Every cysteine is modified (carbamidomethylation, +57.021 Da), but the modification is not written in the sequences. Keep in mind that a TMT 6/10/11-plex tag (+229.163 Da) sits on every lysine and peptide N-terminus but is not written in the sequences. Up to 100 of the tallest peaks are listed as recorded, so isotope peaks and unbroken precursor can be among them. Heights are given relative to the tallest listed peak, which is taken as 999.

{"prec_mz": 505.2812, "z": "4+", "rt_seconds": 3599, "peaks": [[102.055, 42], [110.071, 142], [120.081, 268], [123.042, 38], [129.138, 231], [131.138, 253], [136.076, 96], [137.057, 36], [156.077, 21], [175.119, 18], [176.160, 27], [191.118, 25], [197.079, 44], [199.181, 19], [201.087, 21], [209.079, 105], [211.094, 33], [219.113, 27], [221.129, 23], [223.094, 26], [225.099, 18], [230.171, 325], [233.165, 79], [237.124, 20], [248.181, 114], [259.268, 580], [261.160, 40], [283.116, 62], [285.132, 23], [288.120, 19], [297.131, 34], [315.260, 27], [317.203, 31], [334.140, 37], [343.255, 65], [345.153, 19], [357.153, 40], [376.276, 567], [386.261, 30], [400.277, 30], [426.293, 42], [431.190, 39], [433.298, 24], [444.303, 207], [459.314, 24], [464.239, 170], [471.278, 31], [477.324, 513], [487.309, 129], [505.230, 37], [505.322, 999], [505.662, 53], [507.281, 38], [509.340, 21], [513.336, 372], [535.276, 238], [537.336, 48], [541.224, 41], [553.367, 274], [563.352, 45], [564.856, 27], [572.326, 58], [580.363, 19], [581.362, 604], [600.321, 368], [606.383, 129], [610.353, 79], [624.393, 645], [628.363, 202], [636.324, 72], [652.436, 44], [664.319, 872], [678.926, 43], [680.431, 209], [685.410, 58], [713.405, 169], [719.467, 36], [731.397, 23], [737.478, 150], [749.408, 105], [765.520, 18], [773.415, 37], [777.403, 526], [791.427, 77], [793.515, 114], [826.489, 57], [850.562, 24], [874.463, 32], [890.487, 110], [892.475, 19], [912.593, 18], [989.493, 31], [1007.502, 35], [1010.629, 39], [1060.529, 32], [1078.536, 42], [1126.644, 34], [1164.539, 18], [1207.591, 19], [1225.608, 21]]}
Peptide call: LTHVLFADTYN[+0.9840]HK - 0.99
Formula: C88[13C]8H146N20[15N]2O25; Calculated mass: 2017.1039 Da; Mass error: -4.0 ppm; Bond coverage: 12 of 12; Stretches of unproven order: none
Labelled peaks: [(581.362, "b(3)+"), (376.276, "y(1)+"), (513.336, "y(2)+"), (230.171, "cleaved tag"), (553.367, "a(3)+"), (120.081, "immonium F"), (131.138, "reporter"), (129.138, "reporter"), (680.431, "b(4)+"), (444.303, "b(2)+"), (628.363, "y(3)+"), (110.071, "immonium H"), (793.515, "b(5)+"), (136.076, "immonium Y"), (610.353, "y(3)-H2O+"), (791.427, "y(4)+"), (343.255, "b(1)+"), (563.352, "b(3)-H2O+"), (652.436, "a(4)+"), (426.293, "b(2)-H2O+"), (1078.536, "y(7)+"), (334.140, "int. FAD"), (773.415, "y(4)-H2O+"), (1007.502, "y(6)+"), (1126.644, "b(8)+"), (874.463, "y(5)-H2O+"), (1060.529, "y(7)-H2O+"), (989.493, "y(6)-H2O+"), (315.260, "a(1)+"), (1225.608, "y(8)+"), (1207.591, "y(8)-H2O+"), (892.475, "y(5)+"), (288.120, "int. ADT"), (765.520, "a(5)+")]

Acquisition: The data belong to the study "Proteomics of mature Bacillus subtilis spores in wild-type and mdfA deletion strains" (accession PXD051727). The sample under study is from Bacillus subtilis PY79. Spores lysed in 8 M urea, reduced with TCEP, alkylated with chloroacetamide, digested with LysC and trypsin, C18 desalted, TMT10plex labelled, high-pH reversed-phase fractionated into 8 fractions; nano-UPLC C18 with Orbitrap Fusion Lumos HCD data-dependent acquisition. The sample: strain: PY79; material: mature spores; extract: high pH reversed-phase peptide fraction; fraction: 5. The protease here was trypsin.